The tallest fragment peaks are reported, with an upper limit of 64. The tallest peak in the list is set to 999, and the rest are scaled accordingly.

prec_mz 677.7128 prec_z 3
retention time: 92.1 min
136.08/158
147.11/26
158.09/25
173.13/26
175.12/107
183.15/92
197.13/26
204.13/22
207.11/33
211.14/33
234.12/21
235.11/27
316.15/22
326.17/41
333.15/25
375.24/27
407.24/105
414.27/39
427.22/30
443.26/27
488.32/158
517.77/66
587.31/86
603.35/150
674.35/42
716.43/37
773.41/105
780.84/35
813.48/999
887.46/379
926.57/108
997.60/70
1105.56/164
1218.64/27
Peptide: KGTGVSSGVNFAIPIDTVIR
Match probability: 0.99
Next best: none found
Modifications: none
Monoisotopic mass: 2030.1160 Da
Intensity explained: 84%
Bond coverage: 11 of 19
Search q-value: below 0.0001
Protein match: Protease Do-like 5, chloroplastic (KK1_031536, A0A151RWA2)
Species: Cajanus cajan
Observed mass: 2030.117 Da
Marked peaks:
136.08/158 = none
147.11/26 = none
158.09/25 = y1-NH3
173.13/26 = none
175.12/107 = y1
183.15/92 = internal IP-CO
197.13/26 = none
204.13/22 = none
207.11/33 = none
211.14/33 = internal IP
234.12/21 = none
235.11/27 = none
316.15/22 = internal DTV
326.17/41 = internal PID
333.15/25 = internal NFA
375.24/27 = none
407.24/105 = y7++
414.27/39 = none
427.22/30 = internal PIDT
443.26/27 = b5
488.32/158 = y4
517.77/66 = b11++
587.31/86 = none
603.35/150 = y5
674.35/42 = b8
716.43/37 = y6
773.41/105 = b9
780.84/35 = none
813.48/999 = y7
887.46/379 = b10
926.57/108 = y8
997.60/70 = y9
1105.56/164 = b12
1218.64/27 = b13

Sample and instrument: The biological material was derived from Cajanus cajan. Experimental condition: material: leaf. Protease for the digest: trypsin. Instrument | Q Exactive HF.